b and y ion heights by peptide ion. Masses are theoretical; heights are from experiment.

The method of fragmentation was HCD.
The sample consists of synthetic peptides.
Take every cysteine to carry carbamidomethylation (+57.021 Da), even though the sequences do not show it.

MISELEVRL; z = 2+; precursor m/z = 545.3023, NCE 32
245.132 11 b2
288.203 2 y2
332.164 2 b3
387.271 10 y3
516.314 9 y4
629.398 15 y5
758.441 10 y6
845.473 100 y7
958.557 10 y8

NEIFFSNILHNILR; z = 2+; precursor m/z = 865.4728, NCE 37
175.119 12 y1
244.093 100 b2
288.203 5 y2
357.177 52 b3
401.287 5 y3
496.804 1 y8^2+
504.245 5 b4
515.330 15 y4
540.320 2 y9^2+
613.854 3 y10^2+
652.389 26 y5
687.388 2 y11^2+
765.473 31 y6
878.557 12 y7
992.600 16 y8
1079.632 47 y9
1226.700 44 y10
1373.769 47 y11
1486.853 8 y12

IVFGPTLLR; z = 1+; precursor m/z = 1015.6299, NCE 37
175.119 100 y1
213.160 33 b2
288.203 13 y2
360.228 7 b3
401.287 14 y3
417.250 14 b4
599.388 15 y5
615.350 12 b6
656.409 19 y6
728.434 10 b7
803.477 11 y7